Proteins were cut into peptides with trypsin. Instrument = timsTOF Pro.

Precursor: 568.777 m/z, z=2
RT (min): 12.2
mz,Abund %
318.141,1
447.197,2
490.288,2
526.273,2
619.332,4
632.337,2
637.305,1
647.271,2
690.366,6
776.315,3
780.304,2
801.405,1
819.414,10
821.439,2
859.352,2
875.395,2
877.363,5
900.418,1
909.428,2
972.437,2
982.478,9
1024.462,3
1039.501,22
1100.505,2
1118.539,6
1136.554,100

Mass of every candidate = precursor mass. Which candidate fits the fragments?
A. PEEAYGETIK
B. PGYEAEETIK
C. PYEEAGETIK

Which one? B, PGYEAEETIK. The matched b and y ions number 5 for A, 9 for B and 5 for C.

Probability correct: 99%
Assignments: y4 = 490.288, y5 = 619.332, b6 = 647.271, y6 = 690.366, b7 = 776.315, y7-H2O = 801.405, y7 = 819.414, b8-H2O = 859.352, b8 = 877.363, b9-H2O = 972.437, y8 = 982.478, y9 = 1039.501, precursor = 1136.554